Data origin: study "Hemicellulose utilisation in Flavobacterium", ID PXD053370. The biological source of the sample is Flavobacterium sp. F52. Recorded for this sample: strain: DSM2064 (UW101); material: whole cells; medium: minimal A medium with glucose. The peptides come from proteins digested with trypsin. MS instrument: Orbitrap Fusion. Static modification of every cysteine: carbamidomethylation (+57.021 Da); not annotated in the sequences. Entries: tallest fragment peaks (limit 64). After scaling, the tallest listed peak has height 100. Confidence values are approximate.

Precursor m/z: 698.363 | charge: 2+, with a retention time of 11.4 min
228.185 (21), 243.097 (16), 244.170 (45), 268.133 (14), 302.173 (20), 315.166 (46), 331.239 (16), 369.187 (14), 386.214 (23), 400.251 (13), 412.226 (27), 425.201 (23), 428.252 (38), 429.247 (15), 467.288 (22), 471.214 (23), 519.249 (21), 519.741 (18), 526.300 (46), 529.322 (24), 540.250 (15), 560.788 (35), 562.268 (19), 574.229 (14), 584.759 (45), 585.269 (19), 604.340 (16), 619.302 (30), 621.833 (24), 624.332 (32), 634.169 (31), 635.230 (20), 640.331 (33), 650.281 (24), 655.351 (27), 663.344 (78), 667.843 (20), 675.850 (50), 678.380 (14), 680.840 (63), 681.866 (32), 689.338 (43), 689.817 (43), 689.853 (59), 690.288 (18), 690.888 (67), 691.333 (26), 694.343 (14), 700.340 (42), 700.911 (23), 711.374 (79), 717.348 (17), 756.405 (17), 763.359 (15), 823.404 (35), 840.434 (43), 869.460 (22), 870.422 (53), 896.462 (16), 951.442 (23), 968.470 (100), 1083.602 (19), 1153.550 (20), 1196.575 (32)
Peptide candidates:
1. AKDIQEANPNAPK: confident, 99%
Modified residues: none; Molecular formula: C59H98N18O21; Calculated monoisotopic mass: 1394.7154 Da; Cleavages seen: 9 of 12; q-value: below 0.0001; Order not shown by the fragments: A1-K2, N10-A11, P12-K13
Ion assignments: 244.170 y2; 315.166 b3; 412.226 y4-NH3; 428.252 b4; 429.247 y4; 526.300 y5; 640.331 y6; 689.853 p-NH3^2+; 694.343 y7-NH3; 711.374 y7; 823.404 y8-NH3; 840.434 y8; 870.422 b8; 951.442 y9-NH3; 968.470 y9; 1196.575 y11